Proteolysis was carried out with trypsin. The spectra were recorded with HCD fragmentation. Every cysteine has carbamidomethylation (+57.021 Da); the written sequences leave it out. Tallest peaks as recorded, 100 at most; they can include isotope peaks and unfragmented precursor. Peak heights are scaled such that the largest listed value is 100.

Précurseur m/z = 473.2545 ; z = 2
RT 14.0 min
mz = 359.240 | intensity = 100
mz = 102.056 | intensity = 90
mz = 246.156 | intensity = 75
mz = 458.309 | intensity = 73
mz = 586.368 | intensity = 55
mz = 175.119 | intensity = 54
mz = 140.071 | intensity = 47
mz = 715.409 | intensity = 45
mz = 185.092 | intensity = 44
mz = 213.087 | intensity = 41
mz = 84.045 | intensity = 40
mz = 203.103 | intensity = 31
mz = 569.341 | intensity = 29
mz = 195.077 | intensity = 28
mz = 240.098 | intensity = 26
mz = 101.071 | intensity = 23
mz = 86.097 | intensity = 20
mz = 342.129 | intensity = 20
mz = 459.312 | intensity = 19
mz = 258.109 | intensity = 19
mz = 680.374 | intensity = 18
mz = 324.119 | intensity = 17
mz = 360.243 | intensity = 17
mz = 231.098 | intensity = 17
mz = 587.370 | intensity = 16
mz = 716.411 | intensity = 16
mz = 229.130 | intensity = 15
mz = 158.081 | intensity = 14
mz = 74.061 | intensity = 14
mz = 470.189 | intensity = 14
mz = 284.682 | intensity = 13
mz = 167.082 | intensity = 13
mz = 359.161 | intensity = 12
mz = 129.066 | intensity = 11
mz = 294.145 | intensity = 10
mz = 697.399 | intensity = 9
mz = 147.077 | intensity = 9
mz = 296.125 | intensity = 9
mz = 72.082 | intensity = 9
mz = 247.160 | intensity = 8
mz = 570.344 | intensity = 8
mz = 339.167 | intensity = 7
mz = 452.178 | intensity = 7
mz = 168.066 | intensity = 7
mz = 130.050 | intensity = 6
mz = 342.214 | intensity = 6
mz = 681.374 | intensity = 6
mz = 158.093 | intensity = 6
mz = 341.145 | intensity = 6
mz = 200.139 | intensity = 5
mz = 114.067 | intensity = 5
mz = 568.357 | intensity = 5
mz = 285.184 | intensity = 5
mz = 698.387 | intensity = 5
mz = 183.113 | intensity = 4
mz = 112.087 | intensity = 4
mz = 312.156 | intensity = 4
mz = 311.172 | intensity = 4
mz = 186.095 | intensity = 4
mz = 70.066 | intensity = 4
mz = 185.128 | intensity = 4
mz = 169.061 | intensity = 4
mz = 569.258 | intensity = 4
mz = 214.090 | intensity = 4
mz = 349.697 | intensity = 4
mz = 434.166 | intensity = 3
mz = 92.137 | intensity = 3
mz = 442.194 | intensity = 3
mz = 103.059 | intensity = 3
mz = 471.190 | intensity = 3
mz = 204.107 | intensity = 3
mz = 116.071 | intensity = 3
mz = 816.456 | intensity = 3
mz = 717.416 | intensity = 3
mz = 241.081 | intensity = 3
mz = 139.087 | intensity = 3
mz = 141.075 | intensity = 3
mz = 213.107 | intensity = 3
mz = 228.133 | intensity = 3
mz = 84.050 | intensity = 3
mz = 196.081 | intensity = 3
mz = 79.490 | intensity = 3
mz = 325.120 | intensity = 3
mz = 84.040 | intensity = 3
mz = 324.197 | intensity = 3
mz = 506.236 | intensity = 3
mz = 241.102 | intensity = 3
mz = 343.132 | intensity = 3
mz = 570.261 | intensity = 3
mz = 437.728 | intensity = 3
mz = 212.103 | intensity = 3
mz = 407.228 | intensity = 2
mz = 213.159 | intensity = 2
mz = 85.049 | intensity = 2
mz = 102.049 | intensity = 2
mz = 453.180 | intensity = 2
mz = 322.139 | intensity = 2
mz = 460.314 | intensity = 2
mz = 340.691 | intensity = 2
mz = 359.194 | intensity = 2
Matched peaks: [(175.12, "y1"), (246.16, "y2"), (359.24, "y3"), (458.31, "y4"), (586.37, "y5"), (715.41, "y6"), (816.46, "y7"), (231.10, "b2"), (158.09, "y1-NH3"), (229.13, "y2-NH3"), (342.21, "y3-NH3"), (569.34, "y5-NH3"), (697.40, "y6-H2O"), (698.39, "y6-NH3"), (349.70, "y6-NH3^2"), (213.09, "b2-H2O"), (342.13, "b3-H2O"), (470.19, "b4-H2O"), (569.26, "b5-H2O"), (102.06, "a1"), (203.10, "a2"), (185.13, "internal-LA"), (200.14, "internal-QV-CO"), (213.16, "internal-VL"), (228.13, "internal-QV"), (240.10, "internal-EQ-H2O"), (258.11, "internal-EQ"), (72.08, "immonium V"), (74.06, "immonium T"), (84.05, "immonium E-H2O"), (86.10, "immonium L/I"), (101.07, "immonium Q"), (112.09, "immonium R-NH3"), (85.05, "immonium E-H2O+i"), (103.06, "a1+i"), (204.11, "a2+i"), (214.09, "b2-H2O+i"), (241.10, "internal-EQ-H2O+i"), (247.16, "y2+i"), (343.13, "b3-H2O+i"), (360.24, "y3+i"), (459.31, "y4+i"), (460.31, "y4+2i"), (471.19, "b4-H2O+i"), (570.26, "b5-H2O+i"), (570.34, "y5-NH3+i"), (587.37, "y5+i"), (716.41, "y6+i"), (717.42, "y6+2i")]
Leading candidate: ETEQVLAR
Match confidence: very high, 99%
Modified residues: none | Elemental formula: C39H68N12O15 | Monoisotopic mass: 944.4927 Da | Precursor mass error: +1.8 ppm | Matched intensity: 71% | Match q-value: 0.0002 | Neutral mass: 944.494 Da